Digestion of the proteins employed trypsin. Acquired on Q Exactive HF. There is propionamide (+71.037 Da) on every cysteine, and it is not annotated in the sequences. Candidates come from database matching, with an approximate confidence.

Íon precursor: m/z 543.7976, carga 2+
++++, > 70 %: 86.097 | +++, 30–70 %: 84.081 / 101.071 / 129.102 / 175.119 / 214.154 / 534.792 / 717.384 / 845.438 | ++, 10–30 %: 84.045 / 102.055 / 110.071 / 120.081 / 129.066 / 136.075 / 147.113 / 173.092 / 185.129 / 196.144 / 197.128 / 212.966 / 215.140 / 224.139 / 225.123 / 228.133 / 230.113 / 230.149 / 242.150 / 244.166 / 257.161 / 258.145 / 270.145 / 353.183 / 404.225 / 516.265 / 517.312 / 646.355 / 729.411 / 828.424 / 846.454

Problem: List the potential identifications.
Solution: QLQAELQTR
Probability correct: 0.99
Alternative assignments: -

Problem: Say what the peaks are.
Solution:
- imm E-18, 84.05
- imm L/I, 86.10
- a1, 101.07
- imm E, 102.06
- y1, 175.12
- a2, 214.15
- b2-18, 224.14
- b2-17, 225.12
- int QT, 230.11
- b2, 242.15
- b3-17, 353.18
- y3, 404.23
- y4, 517.31
- p-18^2+, 534.79
- y5, 646.36
- y6, 717.38
- y7-17, 828.42
- y7, 845.44

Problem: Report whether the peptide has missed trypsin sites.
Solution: No missed cleavages.

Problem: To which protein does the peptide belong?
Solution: Retinoic acid induced 14 (RAI14, F1N0H4), residues 499 to 507.

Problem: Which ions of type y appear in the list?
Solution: y1, y3, y4, y5, y6 and y7.